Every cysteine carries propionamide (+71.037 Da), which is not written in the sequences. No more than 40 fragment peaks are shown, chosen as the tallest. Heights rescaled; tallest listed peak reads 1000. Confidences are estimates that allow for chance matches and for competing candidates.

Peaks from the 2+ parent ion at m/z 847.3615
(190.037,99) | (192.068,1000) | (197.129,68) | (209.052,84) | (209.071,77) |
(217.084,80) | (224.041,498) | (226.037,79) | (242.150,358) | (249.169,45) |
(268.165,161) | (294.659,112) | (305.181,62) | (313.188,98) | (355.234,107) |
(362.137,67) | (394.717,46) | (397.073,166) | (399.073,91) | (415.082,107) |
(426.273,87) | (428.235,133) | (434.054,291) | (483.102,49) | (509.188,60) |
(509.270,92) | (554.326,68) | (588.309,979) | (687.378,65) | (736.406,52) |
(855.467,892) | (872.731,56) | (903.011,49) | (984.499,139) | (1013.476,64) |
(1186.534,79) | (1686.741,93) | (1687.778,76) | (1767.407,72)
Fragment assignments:
| m/z | ion |
|---|---|
| 305.181 | y3 +TGK |
| 509.270 | y5 +GF |
| 736.406 | y7 +QV |
| 217.084 | b2 +DT |
| 509.188 | b4 +YE |
| 362.137 | b3-H2O |
Peptide candidates:
* DTYECTCQVGFTGK 90%
Elemental formula: C71H108N18O26S2; Cleavages seen: 5 of 13; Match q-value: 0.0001; From protein: Neurogenic locus notch homolog protein 2 (Notch2, O35516); Location: 127-140

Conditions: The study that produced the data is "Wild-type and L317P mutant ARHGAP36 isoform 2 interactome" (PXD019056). The sample originates from Mus musculus. Conditions of this sample: strain: NIH-3T3; material: fibroblast cells; treatment: retroviral transduction of ARHGAP36-LAP; time: 24 hours after transduction; medium: DMEM with 10% calf serum; extract: LAP tandem affinity purification (anti-GFP and S-protein beads), on-bead digest. The proteins underwent trypsin digestion.